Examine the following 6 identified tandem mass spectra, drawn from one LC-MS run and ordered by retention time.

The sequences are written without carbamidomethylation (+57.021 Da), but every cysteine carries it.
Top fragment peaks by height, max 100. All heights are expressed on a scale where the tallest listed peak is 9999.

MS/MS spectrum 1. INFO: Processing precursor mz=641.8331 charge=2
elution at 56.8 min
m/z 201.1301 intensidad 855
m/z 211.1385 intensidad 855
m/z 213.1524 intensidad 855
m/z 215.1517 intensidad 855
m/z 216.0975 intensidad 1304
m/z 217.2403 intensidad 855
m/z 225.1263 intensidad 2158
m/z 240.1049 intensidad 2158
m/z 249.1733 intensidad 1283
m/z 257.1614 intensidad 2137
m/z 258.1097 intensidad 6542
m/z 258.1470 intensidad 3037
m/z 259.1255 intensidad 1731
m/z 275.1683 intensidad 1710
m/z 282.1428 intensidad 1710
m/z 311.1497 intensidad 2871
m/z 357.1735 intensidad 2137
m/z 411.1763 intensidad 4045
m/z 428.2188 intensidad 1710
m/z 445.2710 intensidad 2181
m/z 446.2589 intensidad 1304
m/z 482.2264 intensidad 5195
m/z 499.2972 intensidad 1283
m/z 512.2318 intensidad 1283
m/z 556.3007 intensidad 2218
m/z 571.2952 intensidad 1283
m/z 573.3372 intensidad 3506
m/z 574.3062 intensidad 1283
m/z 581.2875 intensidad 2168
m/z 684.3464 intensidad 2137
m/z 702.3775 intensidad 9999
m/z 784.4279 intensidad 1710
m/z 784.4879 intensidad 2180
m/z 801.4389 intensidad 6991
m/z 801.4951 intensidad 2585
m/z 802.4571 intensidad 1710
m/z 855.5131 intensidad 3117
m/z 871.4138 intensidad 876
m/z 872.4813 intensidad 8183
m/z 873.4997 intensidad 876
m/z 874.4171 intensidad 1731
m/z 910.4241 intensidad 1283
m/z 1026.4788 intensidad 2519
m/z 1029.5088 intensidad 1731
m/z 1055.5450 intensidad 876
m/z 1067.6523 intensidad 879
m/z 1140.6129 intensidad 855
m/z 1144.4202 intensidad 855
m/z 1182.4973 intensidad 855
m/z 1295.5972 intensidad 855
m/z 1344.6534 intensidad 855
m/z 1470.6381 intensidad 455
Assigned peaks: y2 +QK (275.1683), y4 +AV (445.2710), y5 +Q (573.3372), y6 +E (702.3775), y7 +V (801.4389), y8 +A (872.4813), b2 +(-17.03)-QI (225.1263), b3 +G (282.1428), b5 +EA (482.2264), b6 +V (581.2875), y2-H2O (257.1614), y2-NH3 (258.1470), y5-NH3 (556.3007), y7-NH3 (784.4279), int EQ (258.1097), int VEQ (357.1735)
Suggested sequence: (-17.03)-QIGEAVEQAVQK
Certainty: confident
Other possibilities: -
Calculated monoisotopic mass: 1281.6565 Da | Share of listed intensity explained: 54% | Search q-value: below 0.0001 | Observed mass: 1281.652 Da

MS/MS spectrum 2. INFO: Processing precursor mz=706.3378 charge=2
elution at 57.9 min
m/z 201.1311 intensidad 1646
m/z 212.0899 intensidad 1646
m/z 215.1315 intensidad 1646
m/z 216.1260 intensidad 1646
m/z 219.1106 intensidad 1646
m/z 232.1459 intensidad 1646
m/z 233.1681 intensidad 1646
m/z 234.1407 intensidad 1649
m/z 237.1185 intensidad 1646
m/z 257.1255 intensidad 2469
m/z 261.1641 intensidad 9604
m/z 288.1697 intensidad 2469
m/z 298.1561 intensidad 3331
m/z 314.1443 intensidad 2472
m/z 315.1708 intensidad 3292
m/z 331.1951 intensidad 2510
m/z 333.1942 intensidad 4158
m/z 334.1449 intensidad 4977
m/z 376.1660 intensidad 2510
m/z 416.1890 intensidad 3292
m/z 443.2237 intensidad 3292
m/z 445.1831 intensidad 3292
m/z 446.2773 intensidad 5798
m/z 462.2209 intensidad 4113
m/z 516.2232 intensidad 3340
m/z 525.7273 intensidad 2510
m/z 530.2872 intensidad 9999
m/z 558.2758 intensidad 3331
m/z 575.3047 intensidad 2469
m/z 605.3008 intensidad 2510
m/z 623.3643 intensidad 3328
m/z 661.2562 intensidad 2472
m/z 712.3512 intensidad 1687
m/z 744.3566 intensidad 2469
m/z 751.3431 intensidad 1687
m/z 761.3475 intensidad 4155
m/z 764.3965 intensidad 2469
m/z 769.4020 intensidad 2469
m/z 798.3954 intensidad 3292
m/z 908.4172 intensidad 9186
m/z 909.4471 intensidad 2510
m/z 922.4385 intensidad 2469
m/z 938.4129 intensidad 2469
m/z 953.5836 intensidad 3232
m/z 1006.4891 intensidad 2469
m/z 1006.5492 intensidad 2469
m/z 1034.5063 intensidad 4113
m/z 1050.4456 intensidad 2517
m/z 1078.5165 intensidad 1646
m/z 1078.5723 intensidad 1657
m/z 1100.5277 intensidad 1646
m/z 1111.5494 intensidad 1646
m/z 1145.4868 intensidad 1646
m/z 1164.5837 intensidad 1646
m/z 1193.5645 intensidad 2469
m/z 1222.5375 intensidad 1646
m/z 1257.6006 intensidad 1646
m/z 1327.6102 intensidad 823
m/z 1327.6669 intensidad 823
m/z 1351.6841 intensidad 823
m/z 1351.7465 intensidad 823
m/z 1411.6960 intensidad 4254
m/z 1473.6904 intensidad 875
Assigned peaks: y6 (761.3475), y7 +F (908.4172), y9 +AV (1078.5165), y10 +D (1193.5645), b2 +FA (219.1106), b3 +D (334.1449), b7 (764.3965)
Suggested sequence: FADAVFICTPDR
Certainty: probable
Other possibilities: -
Calculated monoisotopic mass: 1410.6602 Da | Share of listed intensity explained: 15% | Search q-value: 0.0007 | Observed mass: 1410.661 Da

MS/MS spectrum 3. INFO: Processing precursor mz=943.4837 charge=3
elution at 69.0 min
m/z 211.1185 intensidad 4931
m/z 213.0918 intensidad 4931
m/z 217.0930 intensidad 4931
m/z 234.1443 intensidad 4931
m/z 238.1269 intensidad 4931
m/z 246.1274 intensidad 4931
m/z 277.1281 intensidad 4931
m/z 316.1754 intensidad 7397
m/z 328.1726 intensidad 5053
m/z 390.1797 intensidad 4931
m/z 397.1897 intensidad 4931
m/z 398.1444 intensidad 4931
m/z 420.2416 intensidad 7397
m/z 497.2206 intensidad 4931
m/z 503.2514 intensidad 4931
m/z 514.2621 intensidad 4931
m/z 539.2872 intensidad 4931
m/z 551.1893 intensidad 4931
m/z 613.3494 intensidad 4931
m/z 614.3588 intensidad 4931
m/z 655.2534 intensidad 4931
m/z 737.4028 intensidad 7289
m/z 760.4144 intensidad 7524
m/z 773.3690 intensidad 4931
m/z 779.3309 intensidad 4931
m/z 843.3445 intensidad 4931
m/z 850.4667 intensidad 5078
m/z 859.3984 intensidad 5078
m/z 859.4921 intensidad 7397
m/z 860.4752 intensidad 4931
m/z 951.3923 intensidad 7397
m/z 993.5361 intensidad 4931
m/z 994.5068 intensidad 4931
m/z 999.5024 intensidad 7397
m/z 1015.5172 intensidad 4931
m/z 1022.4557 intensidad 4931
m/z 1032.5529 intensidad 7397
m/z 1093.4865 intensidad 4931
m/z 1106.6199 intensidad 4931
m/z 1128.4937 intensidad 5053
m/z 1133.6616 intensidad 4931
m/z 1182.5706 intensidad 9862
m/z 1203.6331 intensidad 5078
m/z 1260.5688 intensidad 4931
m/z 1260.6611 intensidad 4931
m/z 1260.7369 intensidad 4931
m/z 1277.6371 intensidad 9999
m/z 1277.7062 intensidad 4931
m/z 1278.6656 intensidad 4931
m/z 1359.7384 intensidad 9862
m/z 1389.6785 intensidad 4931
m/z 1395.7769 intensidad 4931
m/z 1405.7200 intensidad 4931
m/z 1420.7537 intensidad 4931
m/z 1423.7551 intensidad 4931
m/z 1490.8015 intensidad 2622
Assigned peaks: y2 +SK (234.1443), y4 +SV (420.2416), y8 (850.4667), y12 (1277.6371), y13 +Q (1405.7200), b4 (328.1726), b7 +SVV (613.3494), b8 +F (760.4144), b9 +V (859.4921), b13 (1203.6331), b14 +G (1260.6611), b15 +Y (1423.7551), y10-NH3 (1032.5529), b5-H2O (397.1897), b11-H2O (1015.5172)
Suggested sequence: RGGGSVVFVSSVAGYQPMQALGPYSVSK
Certainty: probable
Other possibilities: -
Calculated monoisotopic mass: 2827.4327 Da | Share of listed intensity explained: 29% | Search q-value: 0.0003 | Observed mass: 2827.429 Da

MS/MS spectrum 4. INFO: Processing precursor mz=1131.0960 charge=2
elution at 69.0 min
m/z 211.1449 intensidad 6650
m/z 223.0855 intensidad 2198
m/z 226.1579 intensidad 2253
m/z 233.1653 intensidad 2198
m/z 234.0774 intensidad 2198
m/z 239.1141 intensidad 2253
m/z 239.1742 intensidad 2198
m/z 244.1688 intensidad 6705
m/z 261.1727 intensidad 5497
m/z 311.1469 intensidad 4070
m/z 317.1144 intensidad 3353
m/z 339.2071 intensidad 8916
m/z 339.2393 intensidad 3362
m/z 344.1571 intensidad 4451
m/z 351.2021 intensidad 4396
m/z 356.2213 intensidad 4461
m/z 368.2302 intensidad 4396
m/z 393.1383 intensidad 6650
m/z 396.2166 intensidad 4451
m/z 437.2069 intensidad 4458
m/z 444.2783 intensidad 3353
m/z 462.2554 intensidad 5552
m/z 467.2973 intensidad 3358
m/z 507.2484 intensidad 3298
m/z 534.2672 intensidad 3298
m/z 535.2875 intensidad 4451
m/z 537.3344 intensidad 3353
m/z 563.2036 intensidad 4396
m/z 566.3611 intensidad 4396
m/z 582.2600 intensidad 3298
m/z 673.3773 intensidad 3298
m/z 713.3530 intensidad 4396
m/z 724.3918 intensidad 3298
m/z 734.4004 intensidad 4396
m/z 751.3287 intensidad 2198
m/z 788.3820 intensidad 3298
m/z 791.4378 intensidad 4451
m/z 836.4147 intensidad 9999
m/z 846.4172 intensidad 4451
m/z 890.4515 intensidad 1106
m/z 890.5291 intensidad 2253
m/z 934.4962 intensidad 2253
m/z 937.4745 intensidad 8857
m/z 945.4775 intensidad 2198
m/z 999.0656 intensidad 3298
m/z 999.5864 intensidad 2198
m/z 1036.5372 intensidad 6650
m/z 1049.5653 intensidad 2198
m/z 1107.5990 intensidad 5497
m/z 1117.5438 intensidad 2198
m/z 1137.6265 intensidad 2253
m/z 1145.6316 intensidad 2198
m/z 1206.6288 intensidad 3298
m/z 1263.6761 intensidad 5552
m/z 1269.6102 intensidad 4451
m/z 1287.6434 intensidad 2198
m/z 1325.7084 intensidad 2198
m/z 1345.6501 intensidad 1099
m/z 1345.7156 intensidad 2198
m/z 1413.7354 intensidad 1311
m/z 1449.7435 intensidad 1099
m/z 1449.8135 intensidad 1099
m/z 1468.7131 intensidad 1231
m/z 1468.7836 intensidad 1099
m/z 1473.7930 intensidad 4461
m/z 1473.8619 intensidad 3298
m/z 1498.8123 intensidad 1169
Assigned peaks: y2 +PK (244.1688), y4 +SI (444.2783), y8 (836.4147), y9 +T (937.4745), y10 +V (1036.5372), y12 +VA (1206.6288), y13 +G (1263.6761), y15 +PL (1473.7930), y21^2+ (1049.5653), b7 (788.3820), y3-H2O (339.2393), b3-H2O (344.1571), b6-H2O (713.3530), int YGGD (393.1383)
Suggested sequence: YTPIQQGPLGVAVTYGGDSIPK
Certainty: probable
Other possibilities: -
Calculated monoisotopic mass: 2260.1739 Da | Share of listed intensity explained: 30% | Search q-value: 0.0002 | Observed mass: 2260.177 Da

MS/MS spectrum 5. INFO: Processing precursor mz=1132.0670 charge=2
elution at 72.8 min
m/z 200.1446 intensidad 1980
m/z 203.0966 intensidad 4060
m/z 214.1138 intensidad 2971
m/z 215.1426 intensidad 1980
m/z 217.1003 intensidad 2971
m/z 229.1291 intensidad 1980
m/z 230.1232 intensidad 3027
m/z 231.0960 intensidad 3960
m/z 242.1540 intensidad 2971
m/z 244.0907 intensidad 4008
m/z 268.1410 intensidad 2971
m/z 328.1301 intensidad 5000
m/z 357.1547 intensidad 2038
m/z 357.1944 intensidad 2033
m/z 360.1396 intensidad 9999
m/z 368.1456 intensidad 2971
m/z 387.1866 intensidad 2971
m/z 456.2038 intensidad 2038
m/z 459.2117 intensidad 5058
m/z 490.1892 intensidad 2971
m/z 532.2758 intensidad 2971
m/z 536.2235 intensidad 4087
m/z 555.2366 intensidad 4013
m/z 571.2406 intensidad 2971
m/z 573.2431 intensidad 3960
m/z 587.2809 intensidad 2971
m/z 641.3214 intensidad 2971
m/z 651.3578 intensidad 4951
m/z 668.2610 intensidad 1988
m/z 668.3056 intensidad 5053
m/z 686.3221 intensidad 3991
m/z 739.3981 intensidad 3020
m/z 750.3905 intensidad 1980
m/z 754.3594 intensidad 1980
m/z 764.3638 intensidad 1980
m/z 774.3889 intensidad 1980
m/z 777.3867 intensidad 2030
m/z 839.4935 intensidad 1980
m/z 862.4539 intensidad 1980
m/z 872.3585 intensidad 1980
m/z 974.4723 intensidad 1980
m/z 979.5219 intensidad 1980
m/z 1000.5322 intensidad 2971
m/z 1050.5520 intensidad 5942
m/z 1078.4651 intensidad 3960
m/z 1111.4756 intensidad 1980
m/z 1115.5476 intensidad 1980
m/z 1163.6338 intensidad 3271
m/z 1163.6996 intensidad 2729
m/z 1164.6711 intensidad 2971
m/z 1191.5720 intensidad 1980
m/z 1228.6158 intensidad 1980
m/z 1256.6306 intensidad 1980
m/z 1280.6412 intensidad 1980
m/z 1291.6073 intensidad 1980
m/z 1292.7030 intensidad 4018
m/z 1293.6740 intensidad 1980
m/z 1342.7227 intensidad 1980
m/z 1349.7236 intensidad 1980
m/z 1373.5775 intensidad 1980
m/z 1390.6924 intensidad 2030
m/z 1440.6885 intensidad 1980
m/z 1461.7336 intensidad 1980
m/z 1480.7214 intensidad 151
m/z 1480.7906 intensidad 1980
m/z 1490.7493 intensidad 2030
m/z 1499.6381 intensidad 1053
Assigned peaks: y5 (651.3578), y8 +TQV (979.5219), y9 +A (1050.5520), y10 +L (1163.6338), y11 +E (1292.7030), y13 +ST (1480.7906), b2 +TE (231.0960), b3 +E (360.1396), b4 +V (459.2117), b5 +N (573.2431), b6 +I (686.3221), y2-NH3 (229.1291), b5-H2O (555.2366)
Suggested sequence: TEEVNIPSTELATQVIEYAR
Certainty: probable
Other possibilities: -
Calculated monoisotopic mass: 2262.1380 Da | Share of listed intensity explained: 29% | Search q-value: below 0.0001 | Observed mass: 2262.119 Da

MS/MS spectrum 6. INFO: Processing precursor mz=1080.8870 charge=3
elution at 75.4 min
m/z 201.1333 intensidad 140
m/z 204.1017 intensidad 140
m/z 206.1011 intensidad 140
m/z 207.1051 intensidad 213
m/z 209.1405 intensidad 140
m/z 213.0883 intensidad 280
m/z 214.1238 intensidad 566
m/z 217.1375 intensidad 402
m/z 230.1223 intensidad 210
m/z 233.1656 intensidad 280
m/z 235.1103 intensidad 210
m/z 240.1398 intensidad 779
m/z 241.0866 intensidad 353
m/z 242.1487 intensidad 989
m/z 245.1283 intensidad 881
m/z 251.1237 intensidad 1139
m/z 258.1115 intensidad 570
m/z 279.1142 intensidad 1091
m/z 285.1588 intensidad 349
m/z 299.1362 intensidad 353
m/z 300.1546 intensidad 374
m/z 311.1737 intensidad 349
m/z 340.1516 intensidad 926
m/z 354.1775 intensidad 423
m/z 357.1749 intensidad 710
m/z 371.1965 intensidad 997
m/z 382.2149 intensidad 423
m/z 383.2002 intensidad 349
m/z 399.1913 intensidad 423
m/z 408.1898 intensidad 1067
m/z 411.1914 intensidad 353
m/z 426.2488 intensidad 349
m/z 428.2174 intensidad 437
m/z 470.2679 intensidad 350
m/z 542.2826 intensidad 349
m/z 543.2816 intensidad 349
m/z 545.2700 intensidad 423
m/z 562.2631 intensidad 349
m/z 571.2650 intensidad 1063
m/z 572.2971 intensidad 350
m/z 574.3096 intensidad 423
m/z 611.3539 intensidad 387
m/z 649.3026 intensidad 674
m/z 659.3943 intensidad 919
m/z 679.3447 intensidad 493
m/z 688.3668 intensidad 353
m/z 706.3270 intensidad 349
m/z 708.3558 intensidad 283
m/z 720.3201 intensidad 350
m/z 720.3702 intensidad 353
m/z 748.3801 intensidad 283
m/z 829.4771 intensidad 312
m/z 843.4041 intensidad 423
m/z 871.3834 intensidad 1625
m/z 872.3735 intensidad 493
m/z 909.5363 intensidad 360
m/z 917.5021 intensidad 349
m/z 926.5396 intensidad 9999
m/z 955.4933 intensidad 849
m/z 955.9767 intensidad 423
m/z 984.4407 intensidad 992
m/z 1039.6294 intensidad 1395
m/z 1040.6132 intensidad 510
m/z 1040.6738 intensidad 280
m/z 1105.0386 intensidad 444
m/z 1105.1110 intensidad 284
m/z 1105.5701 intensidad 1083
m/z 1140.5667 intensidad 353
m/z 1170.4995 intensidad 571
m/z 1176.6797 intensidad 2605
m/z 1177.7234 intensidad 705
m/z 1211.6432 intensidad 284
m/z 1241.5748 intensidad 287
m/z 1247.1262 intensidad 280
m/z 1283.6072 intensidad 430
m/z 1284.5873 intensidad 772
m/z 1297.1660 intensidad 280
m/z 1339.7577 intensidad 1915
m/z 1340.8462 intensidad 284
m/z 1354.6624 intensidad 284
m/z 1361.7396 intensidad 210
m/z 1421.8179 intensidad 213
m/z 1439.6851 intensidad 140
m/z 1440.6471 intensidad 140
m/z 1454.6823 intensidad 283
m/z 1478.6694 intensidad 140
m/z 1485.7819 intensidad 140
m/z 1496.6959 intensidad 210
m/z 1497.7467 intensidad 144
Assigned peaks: y6 (659.3943), y8 +AV (829.4771), y9 +P (926.5396), y10 +I (1039.6294), y11 +H (1176.6797), y12 +Y (1339.7577), y16^2+ (955.4933), y20^2+ (1140.5667), y22^2+ +AA (1211.6432), y23^2+ +A (1247.1262), b2 +MF (279.1142), b5 +LQE (649.3026), b6 +V (748.3801), y13-NH3 (1485.7819), a2 (251.1237), a6 (720.3702), int LQ (242.1487), int PF (245.1283), int EVA (300.1546), int QEV (357.1749), int PFY (408.1898)
Suggested sequence: MFLQEVAAAAPAMPFYYYHIPAVTGVNLR
Certainty: probable
Other possibilities: -
Calculated monoisotopic mass: 3239.6300 Da | Share of listed intensity explained: 48% | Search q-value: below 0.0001 | Observed mass: 3239.639 Da

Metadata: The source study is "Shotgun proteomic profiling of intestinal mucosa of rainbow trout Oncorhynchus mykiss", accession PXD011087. The analysed material came from Oncorhynchus mykiss. Rainbow trout were bath-exposed to Yersinia ruckeri biotype 1 (CSF007-82) or biotype 2 (A7959-11), or mock-exposed to sterile broth, and the posterior intestinal mucosa was sampled to profile proteome changes. Pools of three fish form three biological replicates per group; these runs are the information-dependent acquisition runs at 3 days post exposure. Sample details: material: posterior intestinal mucosa; treatment: Yersinia ruckeri biotype 1 (CSF007-82) bath exposure; time: 3 days post exposure; extract: FASP tryptic digest. Proteolysis was carried out with trypsin. Instrument | TripleTOF 5600.